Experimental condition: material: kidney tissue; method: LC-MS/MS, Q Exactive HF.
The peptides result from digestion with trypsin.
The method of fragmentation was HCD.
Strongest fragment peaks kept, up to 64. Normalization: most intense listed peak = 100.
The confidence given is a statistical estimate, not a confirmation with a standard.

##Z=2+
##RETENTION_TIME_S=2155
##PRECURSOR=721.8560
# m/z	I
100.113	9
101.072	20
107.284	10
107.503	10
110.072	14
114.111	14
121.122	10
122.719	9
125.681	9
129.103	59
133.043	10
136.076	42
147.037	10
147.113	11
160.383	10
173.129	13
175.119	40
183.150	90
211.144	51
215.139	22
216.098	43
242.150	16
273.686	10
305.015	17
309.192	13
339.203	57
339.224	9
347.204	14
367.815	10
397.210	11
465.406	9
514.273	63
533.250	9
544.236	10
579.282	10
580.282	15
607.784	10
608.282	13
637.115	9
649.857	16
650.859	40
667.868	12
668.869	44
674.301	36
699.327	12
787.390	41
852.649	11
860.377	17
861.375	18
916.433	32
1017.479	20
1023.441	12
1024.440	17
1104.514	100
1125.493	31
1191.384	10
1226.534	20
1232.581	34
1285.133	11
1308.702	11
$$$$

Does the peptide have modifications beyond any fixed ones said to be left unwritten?
Yes. On the peptide: carbamidomethylation on C8.

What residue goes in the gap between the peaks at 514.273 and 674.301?
The gap is 160.028, which matches cysteine (C) with carbamidomethylation, residue mass 160.031.

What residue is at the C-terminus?
Arginine, R.

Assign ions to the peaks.
y1 +R at 175.119; y6 at 514.273; y7 +C(+57.02) at 674.301; y8 +L at 787.390; y9 +E at 916.433; y10 +T at 1017.479; y11 +S at 1104.514; y12 +Q at 1232.581; b2 +PL at 211.144; b3 +Q at 339.203; y12-18^2+ at 607.784; a2 at 183.150; QS internal at 216.098; LQ internal at 242.150; Imm-Q at 101.072; Imm-C(cam) at 133.043; y12-18^2+ M+1 at 608.282

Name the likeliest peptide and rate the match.
PLQSTELC(+57.02)PGGGAR 0.99

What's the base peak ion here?
Peak m/z 1104.514 -> y11: the last 11 residues (STELCPGGGAR), charge 1+.

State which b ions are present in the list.
b2 and b3.

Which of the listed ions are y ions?
y1, y6, y7, y8, y9, y10, y11 and y12.

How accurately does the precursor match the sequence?
Calculated m/z: 721.8565; error: -0.6 ppm.